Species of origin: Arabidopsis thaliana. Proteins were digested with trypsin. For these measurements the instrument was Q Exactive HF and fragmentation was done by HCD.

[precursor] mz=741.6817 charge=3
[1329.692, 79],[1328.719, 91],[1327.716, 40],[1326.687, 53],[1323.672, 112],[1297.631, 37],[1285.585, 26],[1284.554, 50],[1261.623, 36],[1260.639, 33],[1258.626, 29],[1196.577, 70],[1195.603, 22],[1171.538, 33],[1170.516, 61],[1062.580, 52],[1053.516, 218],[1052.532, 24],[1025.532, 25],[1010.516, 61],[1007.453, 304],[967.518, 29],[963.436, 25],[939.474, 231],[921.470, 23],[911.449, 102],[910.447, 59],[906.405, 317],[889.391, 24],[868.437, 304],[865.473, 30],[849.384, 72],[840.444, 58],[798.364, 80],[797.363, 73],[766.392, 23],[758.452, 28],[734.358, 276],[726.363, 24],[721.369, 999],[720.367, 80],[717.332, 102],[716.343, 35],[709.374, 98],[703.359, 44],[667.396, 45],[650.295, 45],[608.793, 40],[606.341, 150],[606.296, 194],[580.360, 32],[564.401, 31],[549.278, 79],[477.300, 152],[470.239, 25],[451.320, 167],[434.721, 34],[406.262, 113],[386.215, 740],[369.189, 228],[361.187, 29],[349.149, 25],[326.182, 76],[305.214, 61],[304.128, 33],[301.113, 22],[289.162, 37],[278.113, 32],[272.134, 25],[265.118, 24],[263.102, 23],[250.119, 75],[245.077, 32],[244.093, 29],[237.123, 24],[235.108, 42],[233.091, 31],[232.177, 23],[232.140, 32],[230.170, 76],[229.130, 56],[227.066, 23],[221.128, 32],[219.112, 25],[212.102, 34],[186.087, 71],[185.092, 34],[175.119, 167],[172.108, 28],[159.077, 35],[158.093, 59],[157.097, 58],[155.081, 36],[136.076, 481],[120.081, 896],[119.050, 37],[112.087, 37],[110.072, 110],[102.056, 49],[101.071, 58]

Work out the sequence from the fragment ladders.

With a charge of 3+, the precursor at m/z 741.6817 amounts to 2222.023 Da as a neutral molecule.

Stepping through the y ions from the C-terminus, beginning from water plus a proton (19.018):
y1 175.119: +156.101 = R
y2 232.140: +57.021 = G
y3 289.162: +57.022 = G
y4 386.215: +97.053 = P
y5 549.278: +163.063 = Y
y6 606.296: +57.018 = G
y7 734.358: +128.062 = Q
y8 849.384: +115.026 = D
y9 906.405: +57.021 = G
y10 1007.453: +101.048 = T
y11 1170.516: +163.063 = Y
y12 1284.554: +114.038 = N
Interval from the last y ion to the full peptide (MH+): 938.48 = a gap, not read here

From the N-terminus, the b series, with one proton (1.007) as its origin:
b1 406.262: +405.255 = T with the terminal +304.21
b2 477.300: +71.038 = A
b3 606.341: +129.041 = E
b4 721.369: +115.028 = maybe D
b5 868.437: +147.068 = F
b6 939.474: +71.037 = A
b7 1053.516: +114.042 = N

Sequence with mass gaps: (+304.21)-TAE[115.028]FANYTGDQGYPGGR.

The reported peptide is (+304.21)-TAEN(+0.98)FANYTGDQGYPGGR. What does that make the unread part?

N(+0.98) weighs 115.027, for the gap of 115.028.
Calculated mass 2222.020 Da; observed 2222.023 Da.

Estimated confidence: 0.99
Explained peaks:
| m/z | ion |
|---|---|
| 721.369 | b(4) |
| 120.081 | imm. F |
| 386.215 | y(4) |
| 136.076 | imm. Y |
| 906.405 | y(9) |
| 868.437 | b(5) |
| 1007.453 | y(10) |
| 734.358 | y(7) |
| 939.474 | b(6) |
| 369.189 | y(4)-NH3 |
| 1053.516 | b(7) |
| 606.296 | y(6) |
| 175.119 | y(1) |
| 477.300 | b(2) |
| 606.341 | b(3) |
| 406.262 | b(1) |
| 717.332 | y(7)-NH3 |
| 549.278 | y(5) |
| 250.119 | internal NY-CO |
| 849.384 | y(8) |
| 186.087 | internal AN |
| 1170.516 | y(11) |
| 305.214 | cleaved tag |
| 158.093 | y(1)-NH3 |
| 101.071 | imm. Q |
| 840.444 | a(5) |
| 1284.554 | y(12) |
| 102.056 | imm. E |
| 703.359 | b(4)-H2O |
| 235.108 | internal N(+0.98)F-CO |
| 112.087 | imm. R-NH3 |
| 289.162 | y(3) |
| 155.081 | internal PG |
| 159.077 | internal TG |
| 212.102 | internal PGG |
| 278.113 | internal NY |
| 232.140 | y(2) |
| 245.077 | internal EN(+0.98) |
| 244.093 | internal DQ |
| 272.134 | y(3)-NH3 |
| 219.112 | internal FA |
| 349.149 | internal ANY |
| 237.123 | internal YT-CO |
| 265.118 | internal YT |
| 263.102 | internal N(+0.98)F |
| 921.470 | b(6)-H2O |
| 227.066 | internal EN(+0.98)-H2O |
| 301.113 | internal GDQ |